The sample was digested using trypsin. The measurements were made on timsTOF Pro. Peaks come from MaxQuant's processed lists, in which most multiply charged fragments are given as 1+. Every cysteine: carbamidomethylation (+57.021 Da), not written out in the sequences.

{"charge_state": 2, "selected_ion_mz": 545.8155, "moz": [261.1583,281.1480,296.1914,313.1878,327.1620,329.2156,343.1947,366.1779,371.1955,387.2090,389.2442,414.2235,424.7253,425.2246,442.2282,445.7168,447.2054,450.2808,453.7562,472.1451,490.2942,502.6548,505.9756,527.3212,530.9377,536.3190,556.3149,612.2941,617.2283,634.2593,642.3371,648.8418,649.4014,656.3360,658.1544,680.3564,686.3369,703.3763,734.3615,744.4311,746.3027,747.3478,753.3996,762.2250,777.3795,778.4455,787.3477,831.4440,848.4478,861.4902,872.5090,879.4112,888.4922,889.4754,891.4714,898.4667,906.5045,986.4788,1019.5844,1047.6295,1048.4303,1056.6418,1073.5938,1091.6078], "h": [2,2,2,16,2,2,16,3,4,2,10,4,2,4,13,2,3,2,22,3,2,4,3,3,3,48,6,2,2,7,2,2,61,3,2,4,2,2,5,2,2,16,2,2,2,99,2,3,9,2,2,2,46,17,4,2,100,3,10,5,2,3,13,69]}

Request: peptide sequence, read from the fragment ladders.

At charge 2+, a precursor m/z of 545.8155 gives a neutral mass of 1089.616 Da.

For the y series, read from the C-terminus and start from water plus a proton (19.018):
y 389.2442: +370.2264 = a gap, not read here
y 536.3190: +147.0748 = F
y 649.4014: +113.0824 = L/I
y 778.4455: +129.0441 = E
y 906.5045: +128.0590 = Q
y 1019.5844: +113.0799 = L/I
Taking the last y ion from MH+ leaves 71.04 = A

Here is the b series, read from the N-terminus and starting from a proton (1.007):
b 313.1878: +312.1805 = a gap, not read here
b 442.2282: +129.0404 = E

That gives ALQELF<gap 370.2264>; these steps do not settle the rest. Any L could be I.

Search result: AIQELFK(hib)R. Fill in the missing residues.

K(hib)R weighs 370.233, for the gap of 370.2264.
Its calculated mass is 1089.618 Da, and the precursor gives 1089.616.

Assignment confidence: 90%
Peaks accounted for:
- internal-LF, 261.1583
- b_3, 313.1878
- internal-IQE, 371.1955
- y_2, 389.2442
- b_4, 442.2282
- y_6(2+), 453.7562
- y_3, 536.3190
- y_4, 649.4014
- y_5, 778.4455
- y_6-18, 888.4922
- y_6-17, 889.4754
- y_6, 906.5045
- y_7, 1019.5844